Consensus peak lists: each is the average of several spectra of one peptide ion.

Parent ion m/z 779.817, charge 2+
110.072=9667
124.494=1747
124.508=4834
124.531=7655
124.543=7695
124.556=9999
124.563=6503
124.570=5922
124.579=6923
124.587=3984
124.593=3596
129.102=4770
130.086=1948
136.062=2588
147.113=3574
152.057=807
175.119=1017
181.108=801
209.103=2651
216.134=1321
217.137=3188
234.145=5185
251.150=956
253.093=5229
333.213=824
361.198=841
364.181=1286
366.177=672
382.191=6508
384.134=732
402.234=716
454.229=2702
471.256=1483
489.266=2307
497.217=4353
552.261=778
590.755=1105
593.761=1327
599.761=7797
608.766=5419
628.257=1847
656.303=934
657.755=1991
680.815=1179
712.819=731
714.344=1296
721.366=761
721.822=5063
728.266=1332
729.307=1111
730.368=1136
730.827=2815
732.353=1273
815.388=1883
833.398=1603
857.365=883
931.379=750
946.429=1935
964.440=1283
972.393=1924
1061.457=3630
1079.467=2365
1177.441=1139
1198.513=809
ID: MLHDMTGADSS[Phospho]VSK
Probability correct: 0.50
Could also be: MLHDMTGADS[Phospho]SVSK 0.45
The peaks do not settle the modification site.
Protein match: Uncharacterized protein YheO (yheO, P64624) | Species: Escherichia coli
Fragment ions (best match): Imm-H 110.072 | y(1)-H2O 129.102 | y(1)-NH3 130.086 | y(1) 147.113 | y(2)-H2O 216.134 | a(2) 217.137 | y(2) 234.145 | y(3) 333.213 | b(3)-H2O 364.181 | internal-LHD 366.177 | b(3) 382.191 | internal-HDM 384.134 | y(4)-H3PO4 402.234 | y(5)-H3PO4 489.266 | b(4) 497.217 | y(12)-H3PO4++ 608.766 | b(5) 628.257 | y(12)++ 657.755 | b(6) 729.307 | p-H3PO4++ 730.827 | y(8)-H3PO4 732.353 | y(9)-H3PO4 833.398 | b(8) 857.365 | y(9) 931.379 | y(10)-H3PO4 964.440 | b(9) 972.393 | y(11)-H3PO4 1079.467 | y(11) 1177.441

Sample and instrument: The sample derives from Escherichia coli. Fragmentation method: HCD.